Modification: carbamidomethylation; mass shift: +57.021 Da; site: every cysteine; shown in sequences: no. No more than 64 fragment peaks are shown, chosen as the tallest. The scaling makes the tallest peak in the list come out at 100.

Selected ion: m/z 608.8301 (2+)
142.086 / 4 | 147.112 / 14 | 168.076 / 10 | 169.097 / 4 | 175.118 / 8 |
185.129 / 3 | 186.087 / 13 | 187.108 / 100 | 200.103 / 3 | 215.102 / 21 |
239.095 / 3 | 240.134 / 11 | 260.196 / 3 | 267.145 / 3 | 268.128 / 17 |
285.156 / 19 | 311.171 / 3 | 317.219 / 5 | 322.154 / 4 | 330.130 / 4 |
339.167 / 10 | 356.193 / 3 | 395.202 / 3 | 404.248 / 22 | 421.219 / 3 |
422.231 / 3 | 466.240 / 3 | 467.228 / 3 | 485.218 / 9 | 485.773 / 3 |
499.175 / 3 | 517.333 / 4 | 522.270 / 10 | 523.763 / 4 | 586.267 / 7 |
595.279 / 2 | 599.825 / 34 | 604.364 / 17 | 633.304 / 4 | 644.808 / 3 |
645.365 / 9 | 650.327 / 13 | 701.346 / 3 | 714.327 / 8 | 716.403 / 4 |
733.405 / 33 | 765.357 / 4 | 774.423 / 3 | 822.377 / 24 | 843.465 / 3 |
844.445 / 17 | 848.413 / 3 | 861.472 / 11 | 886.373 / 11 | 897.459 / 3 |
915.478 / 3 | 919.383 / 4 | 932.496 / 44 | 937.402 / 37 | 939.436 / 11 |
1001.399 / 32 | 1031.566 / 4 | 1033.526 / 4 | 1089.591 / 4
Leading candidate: QGVAQESISGIK
Assignment confidence: very high, 99%
Molecular formula: C51H89N15O19 | Calculated mass: 1215.6459 Da | Bonds covered: 10 of 11 | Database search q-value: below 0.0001 | Protein match: Alpha-2-macroglobulin (B9G79_16840, A0A1Z3NCB9)
Fragment ions:
y9: 932.496
p-H2O^2+: 599.825
y7: 733.405
y4: 404.248
b3: 285.156
y6: 604.364
b3-NH3: 268.128
y8-NH3: 844.445
y1: 147.112
b2: 186.087
y8: 861.472
b10-H2O: 939.436
b4-NH3: 339.167
b2-H2O: 168.076
y3: 317.219
y10: 1031.566
y5: 517.333
y2: 260.196
b4: 356.193
y8-H2O^2+: 422.231
y9-NH3: 915.478
b5-NH3: 467.228
AQ internal: 200.103
b3-H2O: 267.145
b5-H2O: 466.240
y8-H2O: 843.465
b6-H2O: 595.279
Further peaks fit a co-eluting peptide: DVDGDQTYM[+15.9949]R, charge 2, m/z 608.25; its peaks: y1 175.118, b2 215.102, y2 322.154, b3 330.130, y3 485.218, y4 586.267, y7 886.373, y8 1001.399

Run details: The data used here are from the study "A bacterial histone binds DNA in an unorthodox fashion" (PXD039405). Sample details: organism: Bdellovibrio bacteriovorus; material: cells; extract: whole cell extract; method: Q Exactive, HCD, 120 min gradient. Proteins were cut into peptides with trypsin. The fragments were produced by HCD.